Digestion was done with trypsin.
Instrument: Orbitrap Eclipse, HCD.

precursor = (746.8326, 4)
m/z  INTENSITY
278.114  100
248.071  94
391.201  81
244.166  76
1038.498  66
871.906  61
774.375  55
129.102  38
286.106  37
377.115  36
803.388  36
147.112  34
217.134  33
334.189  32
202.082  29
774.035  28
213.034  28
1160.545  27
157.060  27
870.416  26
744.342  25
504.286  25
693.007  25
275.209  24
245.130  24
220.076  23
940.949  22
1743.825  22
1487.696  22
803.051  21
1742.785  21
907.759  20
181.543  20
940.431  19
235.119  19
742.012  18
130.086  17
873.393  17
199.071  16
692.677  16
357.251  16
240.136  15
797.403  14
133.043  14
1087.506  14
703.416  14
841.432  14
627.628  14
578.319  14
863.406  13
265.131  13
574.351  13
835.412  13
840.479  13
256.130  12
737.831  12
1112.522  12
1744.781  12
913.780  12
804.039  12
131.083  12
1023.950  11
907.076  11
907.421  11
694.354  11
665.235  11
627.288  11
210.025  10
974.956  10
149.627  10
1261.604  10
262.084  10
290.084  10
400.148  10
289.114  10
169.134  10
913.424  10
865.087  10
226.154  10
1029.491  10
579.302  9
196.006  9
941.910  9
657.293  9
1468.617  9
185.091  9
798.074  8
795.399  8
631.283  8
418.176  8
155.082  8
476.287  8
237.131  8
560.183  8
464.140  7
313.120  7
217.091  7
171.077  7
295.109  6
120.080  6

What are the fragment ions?
Imm-F 120.080
y1-H2O 129.102
y1-NH3 130.086
Imm-C(cam) 133.043
y1 147.112
a2 220.076
b2 248.071
internal PGT 256.130
y2 275.209
internal SNS 289.114
internal PVH 334.189
b3 377.115
b4 464.140
b5-H2O 560.183
y5 574.351
y16 3+ 627.288
y16 3+ iso1 627.628
y10 2+ 631.283
y12 2+ 744.342
y20 3+ 774.035
y20 3+ iso1 774.375
y21 3+ 803.051
y21 3+ iso1 803.388
y15 2+ 871.906
y16 2+ 940.431
y18-H2O 2+ 1029.491
y18 2+ 1038.498
y20 2+ 1160.545
y15 1742.785

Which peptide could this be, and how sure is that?
SC[Carbamidomethyl]ESNSPFPVHPGTPEC[Carbamidomethyl]C[Carbamidomethyl]THEGLEKK - firm, 99%

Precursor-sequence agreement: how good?
The error is +3.8 ppm, given a calculated m/z of 746.8297.

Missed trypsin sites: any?
1: after K25.

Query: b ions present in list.
b2, b3 and b4.